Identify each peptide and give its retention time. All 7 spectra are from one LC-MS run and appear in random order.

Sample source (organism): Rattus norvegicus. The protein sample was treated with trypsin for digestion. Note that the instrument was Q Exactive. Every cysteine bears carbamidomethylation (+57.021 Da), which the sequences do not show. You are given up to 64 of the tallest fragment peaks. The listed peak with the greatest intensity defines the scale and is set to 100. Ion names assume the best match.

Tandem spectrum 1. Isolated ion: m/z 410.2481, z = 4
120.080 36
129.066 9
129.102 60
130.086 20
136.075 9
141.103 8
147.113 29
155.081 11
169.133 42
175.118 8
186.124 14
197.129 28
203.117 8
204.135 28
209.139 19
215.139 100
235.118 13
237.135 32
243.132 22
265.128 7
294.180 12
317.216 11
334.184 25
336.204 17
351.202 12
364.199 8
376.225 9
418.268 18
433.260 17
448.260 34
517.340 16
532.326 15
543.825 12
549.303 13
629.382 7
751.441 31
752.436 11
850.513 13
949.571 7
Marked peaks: [(129.102, "y1-H2O"), (130.086, "y1-NH3"), (147.113, "y1"), (169.133, "int PV-CO"), (186.124, "y2-H2O"), (197.129, "int PV"), (204.135, "y2"), (209.139, "int VH-CO"), (215.139, "a2"), (235.118, "int PH"), (237.135, "int VH"), (243.132, "b2"), (317.216, "y3"), (336.204, "b6-H2O(2+)"), (376.225, "y7(2+)"), (418.268, "y4"), (517.340, "y5"), (532.326, "int PVHVV"), (543.825, "y10(2+)"), (751.441, "y7"), (850.513, "y8"), (949.571, "y9")]
Candidate: IEIPVHVVPHVTIGK (prob. 0.99)
Retention time: 80.3 min

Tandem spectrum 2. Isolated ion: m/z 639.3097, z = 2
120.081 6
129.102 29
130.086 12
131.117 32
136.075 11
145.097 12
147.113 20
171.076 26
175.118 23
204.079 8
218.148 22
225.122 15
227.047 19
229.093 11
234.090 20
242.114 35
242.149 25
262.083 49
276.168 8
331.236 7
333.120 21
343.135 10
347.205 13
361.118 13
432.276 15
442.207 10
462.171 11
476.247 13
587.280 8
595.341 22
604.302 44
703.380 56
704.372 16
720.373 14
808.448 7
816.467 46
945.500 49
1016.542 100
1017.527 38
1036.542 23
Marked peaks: [(175.118, "y1"), (234.090, "a2"), (262.083, "b2"), (276.168, "y2"), (333.120, "b3"), (347.205, "y3"), (361.118, "int CAE"), (462.171, "b4"), (476.247, "y4"), (587.280, "y5-NH3"), (604.302, "y5"), (703.380, "y6"), (816.467, "y7"), (945.500, "y8"), (1016.542, "y9")]
Candidate: TCAELVQEATR (prob. 0.99)
Retention time: 53.1 min

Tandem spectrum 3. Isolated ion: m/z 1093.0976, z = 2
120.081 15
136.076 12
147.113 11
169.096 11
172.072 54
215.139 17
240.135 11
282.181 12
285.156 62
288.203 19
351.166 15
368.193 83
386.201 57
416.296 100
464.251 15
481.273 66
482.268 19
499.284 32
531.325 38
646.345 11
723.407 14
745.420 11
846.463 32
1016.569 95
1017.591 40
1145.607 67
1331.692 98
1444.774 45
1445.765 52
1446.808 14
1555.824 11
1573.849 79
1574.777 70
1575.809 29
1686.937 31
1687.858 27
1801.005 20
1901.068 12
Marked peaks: [(147.113, "y1"), (172.072, "b2"), (215.139, "int LT"), (285.156, "b3"), (368.193, "b4-H2O"), (386.201, "b4"), (416.296, "y3"), (481.273, "b5-H2O"), (482.268, "b5-NH3"), (499.284, "b5"), (531.325, "y4"), (646.345, "y5"), (723.407, "b7-H2O"), (745.420, "y6"), (846.463, "y7"), (1016.569, "y9"), (1145.607, "y10"), (1331.692, "y11"), (1444.774, "y12"), (1555.824, "y13-H2O")]
Candidate: NGLTLIELWEGLTVDDIRK (prob. 0.99)
Retention time: 129.9 min

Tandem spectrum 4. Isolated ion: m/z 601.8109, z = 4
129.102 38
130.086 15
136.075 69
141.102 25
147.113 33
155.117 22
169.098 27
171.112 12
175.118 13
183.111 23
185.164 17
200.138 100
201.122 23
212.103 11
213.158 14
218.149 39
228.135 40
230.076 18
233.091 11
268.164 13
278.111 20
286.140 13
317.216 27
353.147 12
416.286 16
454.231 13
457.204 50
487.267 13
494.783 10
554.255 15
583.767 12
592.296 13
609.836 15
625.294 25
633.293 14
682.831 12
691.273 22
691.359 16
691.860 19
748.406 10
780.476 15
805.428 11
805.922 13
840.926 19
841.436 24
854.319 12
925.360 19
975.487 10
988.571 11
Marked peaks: [(129.102, "y1-H2O"), (130.086, "y1-NH3"), (136.075, "imm Y"), (141.102, "int PA-CO"), (147.113, "y1"), (169.098, "int PA"), (171.112, "int AV"), (200.138, "a2"), (201.122, "y2-NH3"), (212.103, "int NP"), (218.149, "y2"), (228.135, "b2"), (230.076, "int DN"), (268.164, "int PAV"), (286.140, "int VAD"), (317.216, "y3"), (416.286, "y4"), (454.231, "int PAVAD"), (457.204, "b4"), (494.783, "y9(2+)"), (554.255, "b5"), (609.836, "y11(2+)"), (625.294, "b6"), (691.359, "y12(2+)"), (691.860, "y12(2+) isotope"), (780.476, "y7"), (805.428, "y14(2+)"), (840.926, "y15(2+)"), (988.571, "y9")]
Candidate: NIDNPAVADIYTEHAHQVVVAK (prob. 0.99)
Retention time: 69.9 min

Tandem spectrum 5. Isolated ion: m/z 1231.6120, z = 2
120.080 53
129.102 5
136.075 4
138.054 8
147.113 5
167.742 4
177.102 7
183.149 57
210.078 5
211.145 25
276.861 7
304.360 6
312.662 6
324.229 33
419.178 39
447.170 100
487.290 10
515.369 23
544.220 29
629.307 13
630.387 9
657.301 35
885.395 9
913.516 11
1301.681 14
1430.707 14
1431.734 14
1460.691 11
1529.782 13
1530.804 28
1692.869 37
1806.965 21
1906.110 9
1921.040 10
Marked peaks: [(120.080, "imm F"), (129.102, "y1-H2O"), (136.075, "imm Y"), (147.113, "y1"), (183.149, "int PL-CO"), (211.145, "int PL"), (324.229, "int PLI"), (419.178, "a4"), (447.170, "b4"), (487.290, "int PLIY"), (515.369, "y4"), (544.220, "b5"), (629.307, "a6"), (630.387, "y5"), (657.301, "b6"), (1301.681, "y11"), (1430.707, "y12"), (1529.782, "y13"), (1692.869, "y14")]
Candidate: [Gln->pyro-Glu]-QMGFPLIYVEAEQVEDDRVLK (prob. 0.99)
Retention time: 122.8 min

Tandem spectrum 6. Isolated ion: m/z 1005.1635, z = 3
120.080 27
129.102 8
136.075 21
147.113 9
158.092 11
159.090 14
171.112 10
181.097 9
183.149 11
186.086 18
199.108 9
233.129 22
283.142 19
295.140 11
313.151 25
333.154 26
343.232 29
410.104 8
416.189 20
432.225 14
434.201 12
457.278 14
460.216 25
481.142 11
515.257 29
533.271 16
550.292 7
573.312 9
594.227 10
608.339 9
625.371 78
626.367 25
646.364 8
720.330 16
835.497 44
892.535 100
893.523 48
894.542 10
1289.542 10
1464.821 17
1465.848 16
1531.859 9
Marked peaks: [(120.080, "imm F"), (129.102, "y1-H2O"), (136.075, "imm Y"), (147.113, "y1"), (158.092, "a2"), (171.112, "int LG"), (181.097, "int PT-H2O"), (186.086, "b2"), (199.108, "int PT"), (283.142, "int PAN"), (295.140, "int PTN-H2O"), (313.151, "int PTN"), (333.154, "b3"), (343.232, "y3"), (410.104, "int M[Oxidation]M[Oxidation]D"), (416.189, "b4-H2O"), (432.225, "int NFLG"), (434.201, "b4"), (457.278, "y4"), (460.216, "int PTNF"), (481.142, "int AM[Oxidation]M[Oxidation]D"), (515.257, "b5-H2O"), (533.271, "b5"), (608.339, "y6-NH3"), (625.371, "y6"), (646.364, "b6"), (720.330, "int PYPTNF"), (835.497, "y8"), (892.535, "y9"), (1289.542, "b11"), (1464.821, "y14")]
Candidate: NAFTVLAM[Oxidation]M[Oxidation]DYPYPTNFLGPLPANPVK (prob. 0.99)
Retention time: 115.4 min

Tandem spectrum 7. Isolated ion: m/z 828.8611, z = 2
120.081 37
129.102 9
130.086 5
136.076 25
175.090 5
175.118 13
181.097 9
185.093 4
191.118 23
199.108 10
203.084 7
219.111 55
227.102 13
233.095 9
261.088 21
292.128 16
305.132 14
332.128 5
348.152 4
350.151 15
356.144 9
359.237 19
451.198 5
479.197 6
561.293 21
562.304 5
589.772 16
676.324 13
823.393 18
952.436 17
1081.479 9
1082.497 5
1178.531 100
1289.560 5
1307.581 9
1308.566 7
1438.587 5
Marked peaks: [(120.081, "imm F"), (175.090, "int AM-CO"), (175.118, "y1"), (191.118, "a2"), (199.108, "int EP-CO"), (203.084, "int AM"), (219.111, "b2"), (227.102, "int EP"), (233.095, "int ME-CO"), (261.088, "int ME"), (332.128, "int AME"), (350.151, "b3"), (356.144, "int EPE"), (359.237, "y3"), (451.198, "a4"), (479.197, "b4"), (561.293, "y5"), (589.772, "y10(2+)"), (676.324, "y6"), (823.393, "y7"), (952.436, "y8"), (1081.479, "y9"), (1178.531, "y10"), (1289.560, "y11-H2O"), (1307.581, "y11"), (1438.587, "y12")]
Candidate: FAMEPEEFDSDALR (prob. 0.99)
Retention time: 84.0 min